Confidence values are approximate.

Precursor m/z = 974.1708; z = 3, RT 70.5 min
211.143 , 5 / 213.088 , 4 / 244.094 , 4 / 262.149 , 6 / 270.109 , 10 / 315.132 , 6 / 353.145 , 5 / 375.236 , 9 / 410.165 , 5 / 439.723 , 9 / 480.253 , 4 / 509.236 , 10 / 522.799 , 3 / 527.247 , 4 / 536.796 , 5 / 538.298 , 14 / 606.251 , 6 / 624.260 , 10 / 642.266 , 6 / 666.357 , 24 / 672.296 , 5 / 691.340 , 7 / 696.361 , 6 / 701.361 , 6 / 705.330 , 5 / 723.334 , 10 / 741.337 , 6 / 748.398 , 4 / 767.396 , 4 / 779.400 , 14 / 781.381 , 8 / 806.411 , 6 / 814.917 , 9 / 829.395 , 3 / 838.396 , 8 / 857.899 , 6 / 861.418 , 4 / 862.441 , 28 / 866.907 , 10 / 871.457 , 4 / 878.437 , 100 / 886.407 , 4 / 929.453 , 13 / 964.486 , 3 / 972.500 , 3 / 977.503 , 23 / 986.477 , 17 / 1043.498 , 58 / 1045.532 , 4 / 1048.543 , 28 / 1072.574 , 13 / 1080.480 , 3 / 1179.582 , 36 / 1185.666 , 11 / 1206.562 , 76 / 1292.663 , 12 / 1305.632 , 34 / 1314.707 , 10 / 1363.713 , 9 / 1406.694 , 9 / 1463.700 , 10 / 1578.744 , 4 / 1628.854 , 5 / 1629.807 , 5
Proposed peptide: TFRETLNPILENEAIMAVPDQYSIR [near certain, 99%]
Bonds covered: 16 of 24; Neutral mass: 2919.491 Da; Residues the ladder does not order: T1-L6, N12-E13, S23-R25
Fragment annotation:
  878.437 y7+
  1179.582 y10+
  862.441 b7+
  1048.543 y9+
  666.357 y5+
  977.503 y8+
  538.298 y4+
  779.400 b13++
  1072.574 b9+
  1292.663 y11+
  1185.666 b10+
  1314.707 b11+
  375.236 y3+
  439.723 y7++
  814.917 b14++
  1363.713 y12+
  781.381 y6+
  315.132 int NEA
  806.411 b14-NH3++
  696.361 int PILENE
  211.143 int PI
  536.796 b9++
  213.088 int PD
  244.094 int EN
  480.253 b8++
  748.398 b6+
  871.457 b15++
  861.418 y7-NH3+
  972.500 b17++
Probably co-isolated: DVGPDGTVYGGPMYYLSR/2 at m/z 973.95, with y2+ 262.149, y5+ 701.361, b8+ 741.337, y7+ 929.453, y8+ 986.477, y9+ 1043.498, y10+ 1206.562, y11+ 1305.632, y13+ 1463.700

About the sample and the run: The sample under study is from Maribacter sp. MAR_2009_72. The digestion used trypsin. The fragmentation method was HCD, and the measurements were made on Q Exactive HF.